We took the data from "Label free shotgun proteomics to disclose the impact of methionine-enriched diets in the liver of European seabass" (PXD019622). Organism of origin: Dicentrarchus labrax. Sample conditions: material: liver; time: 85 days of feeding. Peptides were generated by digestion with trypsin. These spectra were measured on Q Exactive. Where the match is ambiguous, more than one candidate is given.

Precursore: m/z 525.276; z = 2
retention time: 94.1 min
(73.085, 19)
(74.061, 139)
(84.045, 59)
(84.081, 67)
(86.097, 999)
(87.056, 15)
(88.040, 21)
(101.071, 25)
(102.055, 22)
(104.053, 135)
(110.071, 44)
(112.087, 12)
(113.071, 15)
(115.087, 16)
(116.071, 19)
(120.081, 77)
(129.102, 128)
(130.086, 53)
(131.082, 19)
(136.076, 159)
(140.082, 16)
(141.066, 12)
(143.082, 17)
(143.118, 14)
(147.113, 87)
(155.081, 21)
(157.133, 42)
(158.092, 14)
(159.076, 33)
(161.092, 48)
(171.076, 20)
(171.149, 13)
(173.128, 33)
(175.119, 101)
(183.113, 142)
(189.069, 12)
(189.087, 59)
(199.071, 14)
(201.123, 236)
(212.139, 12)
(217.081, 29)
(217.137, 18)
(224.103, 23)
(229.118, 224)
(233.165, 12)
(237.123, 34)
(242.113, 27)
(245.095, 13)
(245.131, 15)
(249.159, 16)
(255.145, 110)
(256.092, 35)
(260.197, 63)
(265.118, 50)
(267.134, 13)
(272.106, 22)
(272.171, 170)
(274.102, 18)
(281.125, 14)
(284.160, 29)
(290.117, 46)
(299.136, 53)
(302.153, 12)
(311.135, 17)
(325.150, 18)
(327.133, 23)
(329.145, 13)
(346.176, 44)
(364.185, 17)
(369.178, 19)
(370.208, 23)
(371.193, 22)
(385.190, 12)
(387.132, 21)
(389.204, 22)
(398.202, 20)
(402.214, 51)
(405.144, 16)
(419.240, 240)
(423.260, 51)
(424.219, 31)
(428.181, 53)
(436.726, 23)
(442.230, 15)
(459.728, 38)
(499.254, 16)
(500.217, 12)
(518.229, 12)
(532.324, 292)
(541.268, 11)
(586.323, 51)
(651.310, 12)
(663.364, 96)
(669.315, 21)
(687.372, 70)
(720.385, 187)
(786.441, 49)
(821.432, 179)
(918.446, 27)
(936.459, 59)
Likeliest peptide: LDTGMLFPR
Assignment confidence: confident
Elemental formula: C47H76N12O13S
Monoisotopic mass: 1048.5376 Da
Explained intensity: 64%
Backbone bonds with an ion: 8 of 8
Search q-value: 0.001
Taxon: Dicentrarchus labrax
Neutral mass: 1048.537 Da
Fragment annotation: [(175.119, "y1"), (272.171, "y2"), (419.240, "y3"), (532.324, "y4"), (663.364, "y5"), (720.385, "y6"), (821.432, "y7"), (936.459, "y8"), (229.118, "b2"), (518.229, "b5"), (158.092, "y1-NH3"), (255.145, "y2-NH3"), (402.214, "y3-NH3"), (918.446, "y8-H2O"), (459.728, "y8-H2O 2+"), (369.178, "b4-H2O"), (500.217, "b5-H2O"), (201.123, "a2"), (131.082, "int(TG-CO)"), (141.066, "int(TG-H2O)"), (159.076, "int(TG)"), (189.069, "int(GM)"), (189.087, "int(DT-CO)"), (199.071, "int(DT-H2O)"), (217.081, "int(DT)"), (217.137, "int(ML-CO)"), (245.131, "int(ML)"), (256.092, "int(DTG-H2O)"), (272.106, "int(TGM-H2O)"), (274.102, "int(DTG)"), (290.117, "int(TGM)"), (302.153, "int(GML)"), (405.144, "int(DTGM)"), (74.061, "imm T"), (86.097, "imm L/I"), (88.040, "imm D"), (104.053, "imm M"), (112.087, "imm R-NH3"), (120.081, "imm F")]